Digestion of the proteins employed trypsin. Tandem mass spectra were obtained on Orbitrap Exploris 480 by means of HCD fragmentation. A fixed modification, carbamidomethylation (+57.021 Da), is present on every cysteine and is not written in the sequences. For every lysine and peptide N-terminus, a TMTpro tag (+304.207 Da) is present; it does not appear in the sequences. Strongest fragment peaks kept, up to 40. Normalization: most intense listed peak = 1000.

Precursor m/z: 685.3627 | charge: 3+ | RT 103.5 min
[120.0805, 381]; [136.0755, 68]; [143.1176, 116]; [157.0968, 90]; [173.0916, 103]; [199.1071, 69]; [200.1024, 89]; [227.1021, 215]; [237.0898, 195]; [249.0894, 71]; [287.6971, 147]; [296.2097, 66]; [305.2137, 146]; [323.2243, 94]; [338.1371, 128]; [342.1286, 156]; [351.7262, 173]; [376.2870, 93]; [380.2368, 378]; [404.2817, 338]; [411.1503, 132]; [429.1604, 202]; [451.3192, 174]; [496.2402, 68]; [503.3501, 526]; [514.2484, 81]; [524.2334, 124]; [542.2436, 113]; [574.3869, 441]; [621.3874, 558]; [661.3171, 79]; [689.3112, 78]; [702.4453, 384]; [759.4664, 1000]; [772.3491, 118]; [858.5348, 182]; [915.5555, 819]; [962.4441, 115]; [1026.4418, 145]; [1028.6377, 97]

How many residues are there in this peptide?
The peptide is 17 residues long.

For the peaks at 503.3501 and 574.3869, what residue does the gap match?
The difference is 71.0368, which corresponds to alanine (A), residue mass 71.0371.

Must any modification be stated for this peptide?
Yes, oxidation on M16.

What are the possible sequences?
VVAQGVGIPEDSIFTM(ox)A (prob. 99%)

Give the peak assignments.
120.08 = F immonium | 157.10 = internal GV | 173.09 = y2-CH4SO | 199.11 = internal PE-CO | 200.10 = internal AQ | 227.10 = internal PE | 237.09 = y2 | 249.09 = internal TM(ox) | 305.21 = cleaved tag | 338.14 = y3 | 342.13 = internal PED | 376.29 = a1 | 404.28 = b1 | 429.16 = internal PEDS | 503.35 = b2 | 542.24 = internal PEDSI | 574.39 = b3 | 689.31 = internal PEDSIF | 702.45 = b4 | 759.47 = b5 | 858.53 = b6 | 915.56 = b7 | 962.44 = y9-CH4SO | 1026.44 = y9 | 1028.64 = b8